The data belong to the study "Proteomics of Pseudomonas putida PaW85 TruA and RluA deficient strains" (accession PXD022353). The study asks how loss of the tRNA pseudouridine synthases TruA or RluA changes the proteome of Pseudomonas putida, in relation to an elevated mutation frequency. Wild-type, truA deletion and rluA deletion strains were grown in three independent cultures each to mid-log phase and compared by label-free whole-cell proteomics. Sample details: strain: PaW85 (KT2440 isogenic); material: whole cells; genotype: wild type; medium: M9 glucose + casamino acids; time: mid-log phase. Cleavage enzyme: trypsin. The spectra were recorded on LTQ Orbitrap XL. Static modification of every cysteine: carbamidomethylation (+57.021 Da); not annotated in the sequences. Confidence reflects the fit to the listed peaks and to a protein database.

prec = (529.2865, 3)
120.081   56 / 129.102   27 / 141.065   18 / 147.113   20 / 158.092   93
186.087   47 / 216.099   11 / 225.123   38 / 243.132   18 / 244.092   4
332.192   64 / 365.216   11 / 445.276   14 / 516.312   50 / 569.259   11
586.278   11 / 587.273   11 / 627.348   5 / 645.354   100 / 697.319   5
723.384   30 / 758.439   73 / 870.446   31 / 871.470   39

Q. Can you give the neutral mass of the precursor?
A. Result 1584.838 Da; calc: (m/z − 1.00728) × 3.

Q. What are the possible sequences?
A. [Acetyl]-SLTNEQIIEAIGQK (near certain)

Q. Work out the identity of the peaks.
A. 129.102 -> y1-18, 147.113 -> y1, 158.092 -> int GQ-28, 186.087 -> int GQ, 216.099 -> int TN, 225.123 -> b2-18, 243.132 -> b2, 244.092 -> int NE, 332.192 -> y3, 445.276 -> y4, 516.312 -> y5, 569.259 -> b5-18, 627.348 -> y6-18, 645.354 -> y6, 697.319 -> b6-18, 758.439 -> y7

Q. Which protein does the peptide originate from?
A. Large ribosomal subunit protein bL12 (rplL, P0A157), residues 2 to 15.

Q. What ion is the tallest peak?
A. You are looking at y6 at m/z 645.354, which corresponds to the last 6 residues (EAIGQK), charge 1+.

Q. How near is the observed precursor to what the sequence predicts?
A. Against the calculated m/z of 529.2859, the error is +1.1 ppm.